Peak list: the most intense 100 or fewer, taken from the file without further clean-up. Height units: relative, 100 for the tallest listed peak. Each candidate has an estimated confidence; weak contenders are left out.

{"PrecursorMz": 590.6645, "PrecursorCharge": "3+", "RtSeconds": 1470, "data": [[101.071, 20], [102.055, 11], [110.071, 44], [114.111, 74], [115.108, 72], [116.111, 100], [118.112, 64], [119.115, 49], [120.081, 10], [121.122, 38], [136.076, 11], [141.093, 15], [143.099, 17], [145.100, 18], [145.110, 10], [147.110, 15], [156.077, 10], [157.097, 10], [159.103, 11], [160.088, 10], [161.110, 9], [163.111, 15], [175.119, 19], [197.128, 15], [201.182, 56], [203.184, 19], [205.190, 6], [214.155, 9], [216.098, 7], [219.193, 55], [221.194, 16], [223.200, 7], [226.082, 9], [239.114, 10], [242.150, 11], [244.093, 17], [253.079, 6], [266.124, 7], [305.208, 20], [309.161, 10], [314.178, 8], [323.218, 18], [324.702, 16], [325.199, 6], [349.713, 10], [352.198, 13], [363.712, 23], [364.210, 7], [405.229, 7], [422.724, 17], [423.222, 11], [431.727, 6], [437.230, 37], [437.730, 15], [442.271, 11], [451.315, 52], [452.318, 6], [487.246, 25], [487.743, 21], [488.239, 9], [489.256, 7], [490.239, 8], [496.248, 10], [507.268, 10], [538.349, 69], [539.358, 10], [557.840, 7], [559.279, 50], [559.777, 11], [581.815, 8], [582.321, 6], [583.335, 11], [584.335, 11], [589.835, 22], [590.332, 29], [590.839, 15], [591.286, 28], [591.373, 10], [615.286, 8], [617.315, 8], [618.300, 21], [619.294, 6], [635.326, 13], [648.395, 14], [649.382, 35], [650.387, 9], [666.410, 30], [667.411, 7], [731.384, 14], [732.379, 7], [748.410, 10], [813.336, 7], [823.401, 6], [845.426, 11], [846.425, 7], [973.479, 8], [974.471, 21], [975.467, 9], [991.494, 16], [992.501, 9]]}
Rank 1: QLQHQINEIQSK[iTRAQ8plex]
ID confidence: 99%
PTMs: an iTRAQ 8-plex tag on K12
Elemental formula: C69[13C]7H128N23[15N]O24
Precursor error: -1.2 ppm
Neutral mass: 1768.972 Da
Order not fixed by the main ion series: Q1-L2, Q3-H4
Fragment matches: reporter 116.11 | reporter 114.11 | reporter 115.11 | y2 538.35 | reporter 118.11 | y1 451.32 | reporter 119.12 | imm(H) 110.07 | reporter 121.12 | y3-NH3 649.38 | y3 666.41 | b8-H2O++ 487.25 | b8-NH3 974.47 | b5-NH3 618.30 | b8-H2O++ iso1 487.74 | a1 101.07 | NE internal 244.09 | b7-H2O++ 422.72 | y3-H2O++ 324.70 | b8 991.49 | y3-H2O 648.40 | b6-NH3 731.38 | b3-H2O 352.20 | b5 635.33 | b7-H2O++ iso1 423.22 | b7-NH3 845.43 | b2 242.15 | imm(E) 102.06 | b6 748.41 | b4 507.27 | b5-H2O++ 309.16 | b8++ 496.25 | b8 iso1 992.50 | b8-NH3 iso1 975.47 | y3-NH3 iso1 650.39 | NE-H2O internal 226.08 | a2 214.16 | b8-H2O 973.48 | b4-NH3 490.24 | b5-H2O 617.32 | y3 iso1 667.41 | QH internal 266.12 | b4-H2O 489.26 | b7-NH3 iso1 846.43 | QS internal 216.10 | b7++ 431.73 | y3-NH3++ 325.20 | y1 iso1 452.32

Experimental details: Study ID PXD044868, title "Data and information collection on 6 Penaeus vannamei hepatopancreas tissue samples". The sample material stems from Penaeus vannamei. The sample: material: hepatopancreas; treatment: white spot syndrome virus infection; time: 12 h post infection. Digestion was done with trypsin. Spectra were acquired on Q Exactive HF.